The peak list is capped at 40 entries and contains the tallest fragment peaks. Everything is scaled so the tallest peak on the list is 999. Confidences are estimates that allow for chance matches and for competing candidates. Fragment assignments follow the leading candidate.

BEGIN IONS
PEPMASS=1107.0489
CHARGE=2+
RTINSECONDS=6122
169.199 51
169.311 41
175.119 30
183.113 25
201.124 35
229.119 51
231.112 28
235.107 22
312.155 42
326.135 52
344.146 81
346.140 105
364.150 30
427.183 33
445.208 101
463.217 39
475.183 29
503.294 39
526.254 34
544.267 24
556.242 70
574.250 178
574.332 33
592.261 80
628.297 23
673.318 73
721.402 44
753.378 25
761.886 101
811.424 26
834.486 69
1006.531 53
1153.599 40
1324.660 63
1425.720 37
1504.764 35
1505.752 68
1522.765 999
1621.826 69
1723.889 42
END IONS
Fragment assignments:
m/z 175.12: y1 +R
m/z 503.29: y5
m/z 574.33: y6 +A
m/z 721.40: y7 +F
m/z 834.49: y8 +I
m/z 1006.53: y10 +GD
m/z 1153.60: y11 +F
m/z 1324.66: y13 +GN
m/z 1425.72: y14 +T
m/z 1522.77: y15 +P
m/z 761.89: y15++
m/z 1621.83: y16 +V
m/z 811.42: y16++
m/z 229.12: b2 +EV
m/z 344.15: b3 +D
m/z 592.26: b5 +FT
m/z 1504.76: y15-H2O
m/z 1505.75: y15-NH3
m/z 753.38: y15-NH3++
m/z 326.14: b3-H2O
m/z 574.25: b5-H2O
m/z 673.32: b6-H2O
m/z 201.12: a2
m/z 346.14: internal DFT-H2O
m/z 364.15: internal DFT
m/z 463.22: internal VDFT
Peptide call: EVDFTVPTGNFGDIFAGSIAR 99%
PTMs: none
Chemical formula: C100H149N25O32
Monoisotopic mass: 2212.0800 Da
Precursor mass error: +1.4 ppm
Matched intensity: 81%
Cleavages seen: 13 of 20
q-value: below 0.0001
Protein: Threonine synthase (Pden_4315, A1BA35)
Precursor neutral mass: 2212.083 Da
Residues the ladder does not order: E1-V2, F4-T5, G9-N10, G12-D13, G17-A20

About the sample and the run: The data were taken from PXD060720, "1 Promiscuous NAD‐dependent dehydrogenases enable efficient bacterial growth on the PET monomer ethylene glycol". Sample from Paracoccus denitrificans SD1. Recorded for this sample: material: cells. The digestion used trypsin. Mass spectrometer: Orbitrap Exploris 480. Fragmentation method: HCD.